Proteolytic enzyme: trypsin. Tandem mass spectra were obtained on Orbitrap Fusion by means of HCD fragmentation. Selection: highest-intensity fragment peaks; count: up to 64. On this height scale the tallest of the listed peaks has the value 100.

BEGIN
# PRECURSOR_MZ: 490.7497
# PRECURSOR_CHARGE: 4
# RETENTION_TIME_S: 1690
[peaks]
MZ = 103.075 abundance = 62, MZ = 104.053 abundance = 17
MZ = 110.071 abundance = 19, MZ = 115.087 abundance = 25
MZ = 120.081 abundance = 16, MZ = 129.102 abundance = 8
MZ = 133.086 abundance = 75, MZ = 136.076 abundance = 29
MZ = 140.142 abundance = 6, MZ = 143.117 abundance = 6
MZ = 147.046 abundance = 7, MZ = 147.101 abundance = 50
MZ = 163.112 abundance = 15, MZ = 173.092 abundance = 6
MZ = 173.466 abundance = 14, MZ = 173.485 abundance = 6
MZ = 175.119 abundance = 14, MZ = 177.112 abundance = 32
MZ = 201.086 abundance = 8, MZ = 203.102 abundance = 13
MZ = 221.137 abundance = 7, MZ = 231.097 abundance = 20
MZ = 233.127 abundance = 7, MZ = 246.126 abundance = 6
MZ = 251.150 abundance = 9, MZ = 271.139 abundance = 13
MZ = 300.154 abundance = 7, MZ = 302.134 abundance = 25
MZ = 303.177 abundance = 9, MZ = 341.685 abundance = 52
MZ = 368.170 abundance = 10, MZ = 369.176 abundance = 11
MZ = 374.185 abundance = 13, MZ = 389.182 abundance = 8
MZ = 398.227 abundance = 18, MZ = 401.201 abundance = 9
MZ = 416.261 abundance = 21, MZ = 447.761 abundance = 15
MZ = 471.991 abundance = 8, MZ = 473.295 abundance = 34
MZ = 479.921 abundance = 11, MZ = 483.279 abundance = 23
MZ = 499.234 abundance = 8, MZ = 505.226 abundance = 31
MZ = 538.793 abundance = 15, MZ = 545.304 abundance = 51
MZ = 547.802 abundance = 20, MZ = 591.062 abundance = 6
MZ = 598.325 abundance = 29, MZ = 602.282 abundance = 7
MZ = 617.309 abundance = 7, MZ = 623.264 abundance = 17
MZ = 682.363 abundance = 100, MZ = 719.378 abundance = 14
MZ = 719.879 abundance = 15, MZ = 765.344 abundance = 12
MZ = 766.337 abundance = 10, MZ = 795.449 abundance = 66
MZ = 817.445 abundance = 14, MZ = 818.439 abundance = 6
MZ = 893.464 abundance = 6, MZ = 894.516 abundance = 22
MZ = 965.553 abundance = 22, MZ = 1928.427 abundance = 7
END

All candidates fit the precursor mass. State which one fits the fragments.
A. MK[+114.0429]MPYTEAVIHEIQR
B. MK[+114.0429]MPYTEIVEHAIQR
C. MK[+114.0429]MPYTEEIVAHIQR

Candidate A. The matched b and y ions number 18 for A, 11 for B and 11 for C.

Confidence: confident
Explained peaks: 682.363 y5, 795.449 y6, 341.685 y5(2+), 545.304 y4, 505.226 b3, 136.076 immonium Y, 598.325 y10(2+), 302.134 internal TEA, 483.279 y8(2+), 894.516 y7, 965.553 y8, 416.261 y3, 547.802 y9(2+), 231.097 internal TE, 110.071 immonium H, 398.227 y6(2+), 104.053 immonium M, 719.879 y12-H2O(2+) iso1, 447.761 y7(2+), 538.793 y9-H2O(2+), 719.378 y12-H2O(2+), 175.119 y1, 374.185 b2, 203.102 internal TE-CO, 765.344 b5, 401.201 internal TEAV, 251.150 internal IH, 303.177 y2, 201.086 internal EA, 602.282 b4, 300.154 internal EAV, 173.092 internal EA-CO